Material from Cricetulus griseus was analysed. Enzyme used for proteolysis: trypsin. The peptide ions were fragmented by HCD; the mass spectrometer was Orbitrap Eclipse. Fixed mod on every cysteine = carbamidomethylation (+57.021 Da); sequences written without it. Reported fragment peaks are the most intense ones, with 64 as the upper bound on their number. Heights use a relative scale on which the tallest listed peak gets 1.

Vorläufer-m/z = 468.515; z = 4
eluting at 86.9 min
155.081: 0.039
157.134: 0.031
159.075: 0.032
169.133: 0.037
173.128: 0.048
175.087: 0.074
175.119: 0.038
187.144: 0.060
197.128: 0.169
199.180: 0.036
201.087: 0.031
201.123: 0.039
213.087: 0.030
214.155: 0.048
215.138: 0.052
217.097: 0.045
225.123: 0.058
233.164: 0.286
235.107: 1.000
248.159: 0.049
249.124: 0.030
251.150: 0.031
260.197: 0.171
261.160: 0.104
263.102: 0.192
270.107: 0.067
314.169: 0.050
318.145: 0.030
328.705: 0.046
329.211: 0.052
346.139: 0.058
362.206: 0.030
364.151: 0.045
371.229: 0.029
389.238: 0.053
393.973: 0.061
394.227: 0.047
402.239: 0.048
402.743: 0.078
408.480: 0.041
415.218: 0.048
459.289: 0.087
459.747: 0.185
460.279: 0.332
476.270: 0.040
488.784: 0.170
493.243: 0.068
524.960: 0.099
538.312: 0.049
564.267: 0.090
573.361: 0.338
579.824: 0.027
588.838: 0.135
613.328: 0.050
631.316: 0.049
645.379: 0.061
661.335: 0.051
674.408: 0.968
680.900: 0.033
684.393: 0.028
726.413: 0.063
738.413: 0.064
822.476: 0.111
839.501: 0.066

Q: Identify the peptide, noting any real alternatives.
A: QLGPDALTVHLIHEVTK
Confidence: 99%
Other contenders: nothing close

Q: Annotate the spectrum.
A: a2 = 214.155, b2-NH3 = 225.123, y2 = 248.159, y14 4+ = 393.973, y14 4+ 13C = 394.227, y4 = 476.270, y8 2+ = 488.784, b5-H2O = 493.243, y14 3+ = 524.960, y9 2+ = 538.312, y10 2+ = 588.838, y5 = 613.328, y11 2+ = 645.379, y12 2+ = 680.900, y6 = 726.413, y13 2+ = 738.413, y7-NH3 = 822.476, y7 = 839.501